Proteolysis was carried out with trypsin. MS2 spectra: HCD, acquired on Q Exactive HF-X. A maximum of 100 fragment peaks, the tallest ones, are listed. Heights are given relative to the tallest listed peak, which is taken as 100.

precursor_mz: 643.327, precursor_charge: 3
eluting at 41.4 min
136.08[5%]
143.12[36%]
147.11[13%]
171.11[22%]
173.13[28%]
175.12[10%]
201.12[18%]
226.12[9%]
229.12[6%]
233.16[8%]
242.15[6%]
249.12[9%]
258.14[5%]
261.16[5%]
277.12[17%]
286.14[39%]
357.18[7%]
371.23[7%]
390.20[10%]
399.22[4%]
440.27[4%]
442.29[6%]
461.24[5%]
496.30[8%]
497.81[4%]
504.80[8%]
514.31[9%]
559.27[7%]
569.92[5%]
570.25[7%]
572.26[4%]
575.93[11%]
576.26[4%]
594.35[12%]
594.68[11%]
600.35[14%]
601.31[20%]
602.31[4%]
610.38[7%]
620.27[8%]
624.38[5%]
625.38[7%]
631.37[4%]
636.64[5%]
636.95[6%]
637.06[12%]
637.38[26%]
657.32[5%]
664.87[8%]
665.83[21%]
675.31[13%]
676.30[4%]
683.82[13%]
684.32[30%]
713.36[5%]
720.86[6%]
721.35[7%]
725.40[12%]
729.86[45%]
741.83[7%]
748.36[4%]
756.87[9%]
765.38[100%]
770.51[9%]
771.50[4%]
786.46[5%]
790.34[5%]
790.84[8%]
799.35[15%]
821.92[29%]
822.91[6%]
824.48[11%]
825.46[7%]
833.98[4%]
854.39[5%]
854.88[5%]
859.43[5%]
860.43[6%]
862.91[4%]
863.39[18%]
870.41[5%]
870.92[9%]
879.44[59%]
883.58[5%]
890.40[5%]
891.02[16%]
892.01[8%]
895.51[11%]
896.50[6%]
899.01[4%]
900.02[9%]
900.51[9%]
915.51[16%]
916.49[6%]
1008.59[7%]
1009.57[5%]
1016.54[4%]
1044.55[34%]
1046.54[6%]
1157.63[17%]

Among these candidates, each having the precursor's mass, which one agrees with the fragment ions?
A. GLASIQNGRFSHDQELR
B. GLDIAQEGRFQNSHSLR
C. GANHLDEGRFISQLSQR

The peptide is GLDIAQEGRFQNSHSLR (B). Number of matched b and y ions: 5 for A, 10 for B and 3 for C.

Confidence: confident
What each peak is: y_1 = 175.12; y_10 2+ = 601.31; y_11 2+ = 665.83; y_12 2+ = 729.86; y_13 2+ = 765.38; y_14 2+ = 821.92; y_15 2+ = 879.44; b_2 = 171.11; b_3 = 286.14; b_4 = 399.22; y_11-NH3 2+ = 657.32; y_12-H2O 2+ = 720.86; y_12-NH3 2+ = 721.35; y_13-NH3 2+ = 756.87; y_15-NH3 2+ = 870.92; a_2 = 143.12; a_3 = 258.14; a_4 = 371.23